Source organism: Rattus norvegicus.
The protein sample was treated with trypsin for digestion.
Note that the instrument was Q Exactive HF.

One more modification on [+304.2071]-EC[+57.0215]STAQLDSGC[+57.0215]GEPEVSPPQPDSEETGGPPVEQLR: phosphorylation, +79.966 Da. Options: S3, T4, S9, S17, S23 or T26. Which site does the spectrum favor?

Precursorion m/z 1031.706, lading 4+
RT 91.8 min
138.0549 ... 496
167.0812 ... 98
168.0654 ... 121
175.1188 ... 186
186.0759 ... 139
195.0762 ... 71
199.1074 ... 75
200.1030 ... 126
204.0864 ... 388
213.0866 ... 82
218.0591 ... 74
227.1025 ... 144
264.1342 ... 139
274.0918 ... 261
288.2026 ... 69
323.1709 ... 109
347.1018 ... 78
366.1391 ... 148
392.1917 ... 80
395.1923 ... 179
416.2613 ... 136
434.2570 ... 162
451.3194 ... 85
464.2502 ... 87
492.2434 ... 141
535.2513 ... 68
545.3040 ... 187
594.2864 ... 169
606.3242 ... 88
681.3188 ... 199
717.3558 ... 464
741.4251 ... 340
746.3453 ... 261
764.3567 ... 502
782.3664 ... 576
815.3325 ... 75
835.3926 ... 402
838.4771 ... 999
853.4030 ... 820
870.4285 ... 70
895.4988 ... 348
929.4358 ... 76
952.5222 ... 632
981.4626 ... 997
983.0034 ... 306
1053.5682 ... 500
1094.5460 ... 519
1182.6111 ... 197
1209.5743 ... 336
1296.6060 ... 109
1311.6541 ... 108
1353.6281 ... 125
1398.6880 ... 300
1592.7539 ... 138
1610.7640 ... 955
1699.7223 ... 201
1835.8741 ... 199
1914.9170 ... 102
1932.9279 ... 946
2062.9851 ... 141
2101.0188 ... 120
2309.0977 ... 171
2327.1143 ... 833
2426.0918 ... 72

The signal assigned to y(13)+ at 1398.6880, y(15)+ at 1610.7640 and y(18)+ at 1932.9279 is compatible with S17 and not with S23. For b(9)+ at 1296.6060, b(10)+ at 1353.6281 and b(13)+ at 1699.7223, S17 gives a match and placement on S9 gives none. Compatible with y(10)+ at 1053.5682, y(15)+ at 1610.7640 and y(18)+ at 1932.9279: S17. Not compatible: T26. Site assignment: S17 ([+304.2071]-EC[+57.0215]STAQLDSGC[+57.0215]GEPEVS[+79.9663]PPQPDSEETGGPPVEQLR).

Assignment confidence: 99%
Fragment ions:
y(7)+	838.4771
b(6)+	981.4626
y(15)+	1610.7640
y(18)+	1932.9279
y(22)-H3PO4+	2327.1143
b(5)+	853.4030
y(9)+	952.5222
b(4)+	782.3664
b(7)+	1094.5460
b(4)-H2O+	764.3567
y(10)+	1053.5682
b(5)-H2O+	835.3926
y(8)+	895.4988
y(6)+	741.4251
b(8)+	1209.5743
y(13)+	1398.6880
b(13)+	1699.7223
y(17)+	1835.8741
b(3)+	681.3188
y(11)+	1182.6111
y(4)+	545.3040
y(1)+	175.1188
b(2)+	594.2864
b(1)+	434.2570
int(EP)	227.1025
y(15)-H2O+	1592.7539
y(3)+	416.2613
int(AQ)	200.1030
b(10)+	1353.6281
y(20)-H3PO4+	2101.0188
int(PPQ)	323.1709
b(9)+	1296.6060
y(12)+	1311.6541
y(18)-H2O+	1914.9170
int(PD)	213.0866
int(C[+57.0215]GE)	347.1018
int(EP-CO)	199.1074
int(GC[+57.0215])	218.0591
y(2)+	288.2026
int(PPQPD)	535.2513